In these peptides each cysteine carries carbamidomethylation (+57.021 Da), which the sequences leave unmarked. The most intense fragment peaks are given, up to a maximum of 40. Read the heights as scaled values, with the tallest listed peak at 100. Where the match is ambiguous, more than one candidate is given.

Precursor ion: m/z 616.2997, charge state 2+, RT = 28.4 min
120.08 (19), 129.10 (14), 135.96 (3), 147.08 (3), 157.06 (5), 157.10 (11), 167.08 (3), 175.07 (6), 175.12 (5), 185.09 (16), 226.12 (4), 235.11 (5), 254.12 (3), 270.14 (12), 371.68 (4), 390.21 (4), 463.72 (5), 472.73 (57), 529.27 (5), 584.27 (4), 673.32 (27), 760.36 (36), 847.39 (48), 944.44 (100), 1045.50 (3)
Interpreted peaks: [(175.12, "y_1 +R"), (390.21, "y_3 +SQ"), (673.32, "y_6 +GPE"), (760.36, "y_7 +S"), (847.39, "y_8 +S"), (944.44, "y_9 +P"), (472.73, "y_9^2+"), (529.27, "y_10^2+ +L"), (175.07, "b_2 +SS"), (371.68, "y_7-H2O^2+"), (463.72, "y_9-H2O^2+"), (157.06, "b_2-H2O"), (270.14, "b_3-H2O"), (147.08, "a_2"), (157.10, "internal PS-CO"), (167.08, "internal PS-H2O"), (185.09, "internal PS")]
Potential peptides:
  SSLPSSGPESQR (secure, 99%)
Modifications: none | Elemental formula: C49H82N16O21 | Error: +0.7 ppm | Intensity explained: 86% | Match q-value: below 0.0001 | Protein's organism: Solanum lycopersicum

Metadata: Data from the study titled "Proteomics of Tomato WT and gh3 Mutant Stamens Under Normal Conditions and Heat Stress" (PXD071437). Organism of origin: Solanum lycopersicum. Conditions of this sample: strain: Micro-Tom; material: stamens from 10 mm floral buds. Cleaved with trypsin. The instrument used was Q Exactive.